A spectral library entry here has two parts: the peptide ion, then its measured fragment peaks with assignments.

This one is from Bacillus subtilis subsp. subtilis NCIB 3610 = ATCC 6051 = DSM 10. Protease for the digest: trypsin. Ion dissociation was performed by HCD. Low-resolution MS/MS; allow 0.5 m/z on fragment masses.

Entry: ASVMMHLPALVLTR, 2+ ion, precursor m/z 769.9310
204.16=1193
213.16=2497
215.19=1529
217.14=2161
219.11=1399
223.23=1932
227.14=1747
228.26=1994
235.06=1256
240.12=7487 b3-18
241.15=1419
244.15=1482
245.13=2252
251.20=4100
258.09=4319 b3
259.09=1477
269.12=2478
276.26=1184 y2
282.07=1446
296.19=1255
313.13=1479
316.09=1426
317.29=1732
344.19=1432
356.19=1311
362.14=2114
371.11=1448 b4-18
381.20=2147
382.09=2105
389.18=4400 y3 or b4
400.07=2533
427.14=1860
444.08=1552
445.07=1671
457.07=1514
473.08=1199
481.15=1425
488.11=1251
498.33=1295
502.01=1182
510.27=2852 y9^2
513.09=1682
520.07=1359 b5
542.20=2590
560.27=1747
595.07=1429
612.27=2206
629.18=4614 a6
630.11=1385
639.20=2645 b6-18
641.21=1711
642.07=1868
657.16=6855 b6
724.21=1189
725.28=1187
742.19=2650
752.31=2210 b7-18
760.79=2238 precursor-18^2
882.56=8862 y8
883.50=2543 y8 iso1
1019.55=9999 y9
1020.59=3836 y9 iso1
1150.69=4148 y10
1151.79=1821 y10 iso1
How sure: 0.99

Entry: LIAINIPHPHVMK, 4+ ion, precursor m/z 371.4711
200.31=1672
200.99=984
207.12=1819
209.16=373 b2-18
211.19=562
225.09=323
226.07=406
227.17=2715 b2
228.16=3161
235.14=9999
236.02=1166
237.07=644
252.13=410
258.12=680
260.07=467 y2-18
266.98=369
269.02=547
270.14=451
278.25=1647 y2
279.38=437
282.80=391
284.99=3325
286.11=459
298.11=1615 b3
299.12=3027
300.15=354
306.33=913 y5^2
334.13=2058
335.15=500
341.15=561
350.34=348
353.15=676
354.30=1045
355.06=4050
356.10=568
374.79=1461 y6^2
377.19=1194 y3
384.08=329
396.08=785
412.29=984
423.30=3869 y7^2
424.06=1028
465.15=821
469.26=770
480.03=719
483.18=565
484.75=846
514.20=1089 y4
515.31=368 y4 iso1
536.72=626 y9^2
540.23=385
568.26=906
569.19=518
593.16=692
611.23=9213 y5
612.24=1935 y5 iso1
613.21=474
629.00=345 y11^2
699.17=532
730.23=455
748.26=666 y6
845.39=5849 y7
846.46=1975 y7 iso1
847.45=388
How sure: 0.99

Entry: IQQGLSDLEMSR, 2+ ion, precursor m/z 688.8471
201.11=1095
215.20=5494
225.08=1180 b2-17
227.21=655
230.06=650
240.09=680
242.14=3449 b2
243.16=1003
260.21=7039
261.15=907
272.11=977
283.15=662
297.08=550
298.20=7673
299.19=1168
310.19=885
315.47=784
316.20=9999
317.17=1215
328.14=1244
342.10=579 a3
346.17=558
373.23=3379
374.30=739
383.19=1187
384.26=695
385.28=948
393.12=1887 y3
401.27=2111
411.16=8808
412.26=2001
429.26=6685
430.22=2847
451.12=580
474.21=3570
475.20=1093
479.11=1000
496.18=658
497.31=932
506.19=829
514.26=1349
515.27=728
522.24=956 y4 or b5-18
524.30=2490
525.32=773
542.27=2111
543.19=698
559.29=1154 y10-18^2
623.45=1602 y11-18^2
635.31=2203 y5
644.43=738
670.30=1240
671.29=960
737.38=615
750.19=690 y6
837.33=2175 y7
838.28=824 y7 iso1
950.45=748 y8
1007.43=2929 y9
1008.44=958 y9 iso1
1118.40=1644
1119.42=598
1135.59=3561 y10
1136.56=1629 y10 iso1
How sure: 0.99

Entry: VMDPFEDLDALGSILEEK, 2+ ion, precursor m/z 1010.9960
203.27=5979
212.14=4535
213.07=3487
217.19=9999
230.97=3130 b2
240.10=3749
242.20=4311
242.98=4358
244.12=3518
245.17=4384
249.15=2860
251.92=2787
258.03=3831
259.10=3015
267.27=4226
276.25=3420 y2
277.13=3796
295.13=2741
296.12=3226
298.53=3097
302.19=2715
327.39=2823
341.17=4178
342.21=3821
346.20=5969 b3
360.06=3389
366.23=3411
367.12=3534
368.29=2664
372.19=5085
374.21=5322
384.29=3556
405.13=4974 y3
426.39=2655
471.04=4380
473.11=3888
480.11=2798 y9^2
484.15=3193
485.20=3389
489.21=6285
490.07=4523
491.10=2806
518.38=8477 y4
553.02=2868
567.30=2817
604.16=2678
613.26=2678 y5-18
718.35=6645 y6
719.21=3294
720.15=3225
769.01=2745
775.20=9228
776.18=8104
801.44=3184
813.60=2696
836.25=3158
838.78=9298
888.49=5824 y8
901.21=2732
960.21=6146
1074.50=5189 y10
1075.54=3019 y10 iso1
1117.89=2648
1188.49=3057
How sure: 0.99

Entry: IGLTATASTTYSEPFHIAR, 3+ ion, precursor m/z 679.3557
215.18=1373
217.18=890
226.20=987
237.15=852
239.12=1082
242.08=1599
246.19=2080 y2
247.22=1050
254.12=2478
256.05=1205
260.15=1753
265.04=867
272.14=3205
274.16=901
284.15=2276 b3
312.09=2722
313.19=1155
325.15=3200
343.13=1949
359.22=2036 y3
367.14=1180
370.65=1393 y6^2
373.18=1125
382.13=953
385.31=1087 b4
395.07=1654
396.10=1265
398.00=951
408.18=870
413.08=890
426.16=1589
441.16=1449
458.23=911
479.07=1367
496.26=2610 y4
497.22=1715
510.22=2232
593.17=878
602.15=925
610.97=1852 y10^2
643.32=1327 y5
657.24=935
661.27=957 y11^2
662.13=1608
671.11=1110
704.98=1634 y12^2
740.38=9999 y6
741.40=5458 y6 iso1
758.34=1139
791.38=1568 y14^2
817.92=1194
826.97=1443
868.24=965
869.28=1568 y7
870.38=1665
876.96=910 y16^2
918.32=1883
956.42=4834 y8
957.53=4938
962.50=926
986.15=933
1119.55=1854 y9
1120.39=2800
1121.42=1079
How sure: 0.99

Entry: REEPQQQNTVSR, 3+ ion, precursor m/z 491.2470
214.17=869
224.78=668
226.18=1760
233.85=862
240.08=696
245.16=510 y2-17
257.08=718
262.16=1922 y2
265.15=808
278.16=2188
280.01=559
286.11=1440 b2
320.85=2103 b5^2
329.47=610
335.39=469
337.19=1110
343.98=1039
345.12=556
354.13=578
361.24=2162 y3
362.30=441 y3 iso1
376.26=709
384.90=1231 b6^2
387.17=1690 a3
397.18=840 b3-18
398.19=493
399.45=994
408.08=1508
415.21=9999 b3
416.29=1522 b3 iso1
440.10=445
448.97=816 b7^2
462.23=3009 y4
463.21=508 y4 iso1
473.14=615
474.16=1671
482.22=478
495.38=458
503.76=507
512.22=1908 b4
520.90=513
529.24=4468 y9^2
530.25=974
558.17=861
559.19=1466
576.25=6410 y5
577.27=1482 y5 iso1
612.20=1165
640.28=5981 b5
641.37=1810 b5 iso1
686.29=584 y6-18
687.28=1723 y6-17
688.29=550 y6-17 iso1
704.27=3582 y6
705.37=1482 y6 iso1
740.20=615
751.32=578 b6-17
768.26=1759 b6
769.33=565 b6 iso1
798.28=705
815.37=1397 y7-17
816.44=481 y7-17 iso1
832.32=2057 y7
833.45=891 y7 iso1
How sure: 0.99